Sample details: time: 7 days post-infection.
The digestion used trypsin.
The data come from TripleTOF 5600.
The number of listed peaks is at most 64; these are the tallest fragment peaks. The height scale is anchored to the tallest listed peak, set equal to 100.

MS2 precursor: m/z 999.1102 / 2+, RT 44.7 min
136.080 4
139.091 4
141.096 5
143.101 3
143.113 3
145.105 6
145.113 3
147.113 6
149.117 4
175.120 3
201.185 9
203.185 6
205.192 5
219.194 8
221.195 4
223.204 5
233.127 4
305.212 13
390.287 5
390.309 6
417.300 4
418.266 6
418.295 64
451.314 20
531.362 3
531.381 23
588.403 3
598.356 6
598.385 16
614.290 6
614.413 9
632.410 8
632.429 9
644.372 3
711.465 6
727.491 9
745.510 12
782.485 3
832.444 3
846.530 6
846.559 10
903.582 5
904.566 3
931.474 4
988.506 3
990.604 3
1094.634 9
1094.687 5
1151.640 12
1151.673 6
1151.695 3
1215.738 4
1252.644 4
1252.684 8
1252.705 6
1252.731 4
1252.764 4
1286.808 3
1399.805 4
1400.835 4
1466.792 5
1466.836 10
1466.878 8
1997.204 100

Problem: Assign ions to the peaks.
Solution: [(418.295, "b1"), (531.381, "b2"), (451.314, "y1"), (598.385, "y2"), (305.212, "whole tag"), (745.510, "b4"), (846.559, "b5"), (1466.836, "y11"), (727.491, "b4-H2O"), (1094.634, "y7"), (614.413, "b3-H2O"), (632.429, "b3"), (390.309, "a1"), (1151.673, "y8"), (711.465, "y3"), (903.582, "b6"), (1252.731, "y9"), (1215.738, "b9"), (990.604, "p-NH3++")]

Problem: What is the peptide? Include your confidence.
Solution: [iTRAQ8plex]-IITLTGPTNAIFK[iTRAQ8plex] - secure, 99%

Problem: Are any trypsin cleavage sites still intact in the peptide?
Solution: There are none.